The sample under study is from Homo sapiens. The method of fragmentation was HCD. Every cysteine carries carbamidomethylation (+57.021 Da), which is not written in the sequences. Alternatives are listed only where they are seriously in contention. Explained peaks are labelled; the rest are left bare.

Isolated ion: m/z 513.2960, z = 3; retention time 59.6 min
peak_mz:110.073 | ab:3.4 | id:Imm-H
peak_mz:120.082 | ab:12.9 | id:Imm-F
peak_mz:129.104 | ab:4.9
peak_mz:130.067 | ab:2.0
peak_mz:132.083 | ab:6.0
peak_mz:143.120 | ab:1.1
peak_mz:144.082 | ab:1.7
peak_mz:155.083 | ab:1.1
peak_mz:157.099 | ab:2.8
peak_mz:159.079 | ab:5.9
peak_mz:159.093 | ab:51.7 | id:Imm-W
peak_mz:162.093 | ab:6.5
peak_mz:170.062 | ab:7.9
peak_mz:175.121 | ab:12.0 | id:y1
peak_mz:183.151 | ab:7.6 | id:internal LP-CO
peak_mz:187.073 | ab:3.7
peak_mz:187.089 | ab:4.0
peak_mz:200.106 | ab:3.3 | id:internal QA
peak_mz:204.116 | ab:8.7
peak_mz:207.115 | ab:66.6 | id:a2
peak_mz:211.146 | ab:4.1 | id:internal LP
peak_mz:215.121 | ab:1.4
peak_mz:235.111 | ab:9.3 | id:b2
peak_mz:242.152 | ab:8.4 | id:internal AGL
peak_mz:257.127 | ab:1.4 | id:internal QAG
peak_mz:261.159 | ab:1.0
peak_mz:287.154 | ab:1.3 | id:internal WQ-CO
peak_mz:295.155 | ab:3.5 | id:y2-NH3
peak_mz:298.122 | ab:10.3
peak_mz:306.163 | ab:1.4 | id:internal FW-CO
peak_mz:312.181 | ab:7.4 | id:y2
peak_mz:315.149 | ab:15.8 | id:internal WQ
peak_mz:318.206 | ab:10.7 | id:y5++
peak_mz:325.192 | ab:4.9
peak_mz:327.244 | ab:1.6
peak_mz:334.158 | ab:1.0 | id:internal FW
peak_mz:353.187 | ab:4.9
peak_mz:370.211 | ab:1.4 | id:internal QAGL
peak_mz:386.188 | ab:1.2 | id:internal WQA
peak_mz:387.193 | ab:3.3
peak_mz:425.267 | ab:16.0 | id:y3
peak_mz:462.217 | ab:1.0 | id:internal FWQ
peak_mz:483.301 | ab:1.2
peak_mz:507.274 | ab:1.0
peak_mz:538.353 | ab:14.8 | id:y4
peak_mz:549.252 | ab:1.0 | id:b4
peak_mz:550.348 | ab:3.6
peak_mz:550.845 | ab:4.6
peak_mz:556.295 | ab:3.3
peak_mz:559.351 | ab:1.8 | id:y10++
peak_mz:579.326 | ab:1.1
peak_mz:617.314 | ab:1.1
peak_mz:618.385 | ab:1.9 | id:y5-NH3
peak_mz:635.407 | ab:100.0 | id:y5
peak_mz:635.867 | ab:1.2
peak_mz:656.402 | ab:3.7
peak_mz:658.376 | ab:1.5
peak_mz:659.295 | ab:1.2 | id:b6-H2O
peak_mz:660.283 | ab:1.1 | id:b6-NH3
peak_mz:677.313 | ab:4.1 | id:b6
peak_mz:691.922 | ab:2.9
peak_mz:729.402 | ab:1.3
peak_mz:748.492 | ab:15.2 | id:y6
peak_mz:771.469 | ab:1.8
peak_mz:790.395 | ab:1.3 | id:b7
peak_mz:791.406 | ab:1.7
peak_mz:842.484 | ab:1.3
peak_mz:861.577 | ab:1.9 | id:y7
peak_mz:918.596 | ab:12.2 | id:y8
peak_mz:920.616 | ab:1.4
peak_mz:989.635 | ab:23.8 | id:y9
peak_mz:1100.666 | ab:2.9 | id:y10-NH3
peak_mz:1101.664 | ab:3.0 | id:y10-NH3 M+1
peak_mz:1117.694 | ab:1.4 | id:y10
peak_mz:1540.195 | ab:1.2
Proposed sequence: SFWQAGLLPLLHR - 0.99
Molecular formula: C74H112N20O16
Precursor mass error: +6.3 ppm
Share of listed intensity explained: 78%
Protein: Protein farnesyltransferase subunit beta (FNTB, P49356)
Observed mass: 1536.866 Da
Order not shown by the fragments: S1-F2